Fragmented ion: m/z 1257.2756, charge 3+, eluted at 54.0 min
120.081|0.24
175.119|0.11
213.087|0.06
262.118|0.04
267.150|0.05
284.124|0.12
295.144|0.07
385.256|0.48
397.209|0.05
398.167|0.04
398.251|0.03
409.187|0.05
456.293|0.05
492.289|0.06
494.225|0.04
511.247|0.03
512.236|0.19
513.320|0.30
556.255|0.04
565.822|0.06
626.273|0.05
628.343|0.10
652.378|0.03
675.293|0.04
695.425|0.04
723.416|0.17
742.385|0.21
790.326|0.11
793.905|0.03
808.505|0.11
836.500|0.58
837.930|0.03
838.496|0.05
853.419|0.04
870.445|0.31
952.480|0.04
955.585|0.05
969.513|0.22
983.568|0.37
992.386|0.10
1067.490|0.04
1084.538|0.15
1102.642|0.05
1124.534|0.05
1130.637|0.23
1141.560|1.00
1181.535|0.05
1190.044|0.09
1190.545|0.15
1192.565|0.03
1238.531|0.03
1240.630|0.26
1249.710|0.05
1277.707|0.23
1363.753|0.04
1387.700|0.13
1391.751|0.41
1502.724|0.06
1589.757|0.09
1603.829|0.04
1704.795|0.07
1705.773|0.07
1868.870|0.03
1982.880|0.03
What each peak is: 1141.560 y11, 836.500 b8, 385.256 y3, 1391.751 b12, 983.568 b9, 870.445 y8, 513.320 y5, 1240.630 y12, 120.081 immonium F, 1130.637 b10, 1277.707 b11, 969.513 y9, 742.385 y7, 512.236 int PDALD, 723.416 b7, 1190.545 y22²⁺ 13C, 1084.538 y10, 1387.700 y13, 284.124 int PDA, 175.119 y1, 808.505 a8, 628.343 y6, 1190.044 y22²⁺, 1589.757 y15, 295.144 int FF, 1704.795 y16, 1502.724 y14, 213.087 int DP, 565.822 b10²⁺, 492.289 b9²⁺, 1249.710 a11, 456.293 y4, 267.150 int FF-CO, 1124.534 y11-NH3, 1181.535 y22-NH3²⁺, 1102.642 a10, 397.209 int PDAL, 409.187 int FFN, 952.480 y9-NH3, 398.167 int NPDA, 262.118 int FN, 556.255 int FFFN, 1363.753 a12, 853.419 y8-NH3, 1603.829 b14, 695.425 a7, 398.251 b4, 1982.880 y18, 793.905 b14-NH3²⁺, 837.930 b15²⁺
Sequence: ALGRDPLIFFFNPDALDYDSDFVGDVQNDGAPIR (prob. 99%)
PTMs: none
Calculated mass: 3768.8060 Da
Precursor mass error: -0.3 ppm
Cleavages seen: 25 of 33
Source protein: TonB-dependent receptor plug (Celly_2491, F0RI27)
Position in protein: 276-309
Neutral mass: 3768.805 Da

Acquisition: Species in the dataset: Cellulophaga lytica and Pseudosulfitobacter pseudonitzschiae. Recorded for this sample: material: cells from agar colonies; medium: RMAR agar (1.2% agar). Proteins were digested with trypsin. Spectra were recorded on Orbitrap Exploris 480 using HCD fragmentation.